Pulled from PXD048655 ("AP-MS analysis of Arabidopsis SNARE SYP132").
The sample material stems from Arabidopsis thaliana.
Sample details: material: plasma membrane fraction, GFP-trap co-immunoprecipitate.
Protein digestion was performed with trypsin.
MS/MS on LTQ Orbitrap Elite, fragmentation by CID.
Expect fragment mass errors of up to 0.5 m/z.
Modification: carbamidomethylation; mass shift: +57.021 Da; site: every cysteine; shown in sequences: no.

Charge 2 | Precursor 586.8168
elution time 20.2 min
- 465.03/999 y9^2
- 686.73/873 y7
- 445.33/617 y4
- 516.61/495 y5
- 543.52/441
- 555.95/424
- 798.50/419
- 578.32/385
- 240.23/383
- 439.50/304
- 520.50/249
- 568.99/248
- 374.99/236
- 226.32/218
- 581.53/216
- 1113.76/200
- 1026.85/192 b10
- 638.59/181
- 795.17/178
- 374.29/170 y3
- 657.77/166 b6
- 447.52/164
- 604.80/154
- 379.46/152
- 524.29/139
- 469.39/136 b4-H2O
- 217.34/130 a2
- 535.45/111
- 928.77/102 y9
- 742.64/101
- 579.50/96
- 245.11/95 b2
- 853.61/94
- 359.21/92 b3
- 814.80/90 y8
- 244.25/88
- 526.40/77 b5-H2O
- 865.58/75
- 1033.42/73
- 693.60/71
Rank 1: DENKGLAAVQK
Confidence in the match: 99%
Theoretical neutral mass: 1171.6197 Da; Precursor mass error: -0.6 ppm; Share of listed intensity explained: 44%; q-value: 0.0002